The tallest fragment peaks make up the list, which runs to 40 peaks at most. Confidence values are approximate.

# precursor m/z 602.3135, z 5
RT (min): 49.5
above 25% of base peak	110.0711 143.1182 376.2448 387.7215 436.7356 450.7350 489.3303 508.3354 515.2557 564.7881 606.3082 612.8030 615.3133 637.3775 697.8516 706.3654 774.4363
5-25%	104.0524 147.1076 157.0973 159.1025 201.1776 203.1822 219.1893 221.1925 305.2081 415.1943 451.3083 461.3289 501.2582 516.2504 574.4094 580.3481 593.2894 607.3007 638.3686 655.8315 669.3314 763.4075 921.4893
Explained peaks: 637.3775 -> y2+, 774.4363 -> y3+, 387.7215 -> y3++, 612.8030 -> y7++, 697.8516 -> y9++, 376.2448 -> b1+, 489.3303 -> b2+, 763.4075 -> b4+, 450.7350 -> b5++, 515.2557 -> b6++, 564.7881 -> b7++, 615.3133 -> b8++, 606.3082 -> b8-H2O++, 706.3654 -> b10-H2O++, 104.0524 -> M immonium, 110.0711 -> H immonium, 305.2081 -> whole tag
Best hit: (+304.21)-ALC(+57.02)NHEVTVTAIGIGDMFHE(+57.02)K(+304.21)
Probability correct: 0.85
Mods: an iTRAQ 8-plex tag on the N-terminus, carbamidomethylation on C3, carbamidomethylation on E20 and an iTRAQ 8-plex tag on K21
Molecular formula: C117[13C]14H211N35[15N]2O39S2
Explained intensity: 70%
Protein match: Collagen type VI alpha 2 chain (COL6A2, A0A8C2P5N3)
Residues: 819-839
Organism: Capra hircus
Observed mass: 3006.531 Da
Order taken from the database: C3-N4, V9-I12, G13-I14, G15-F18, E20-K21

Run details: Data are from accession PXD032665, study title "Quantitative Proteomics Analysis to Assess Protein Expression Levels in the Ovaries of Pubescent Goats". The sample was taken from Capra hircus. Proteins were subjected to digestion with trypsin. Run on Q Exactive HF.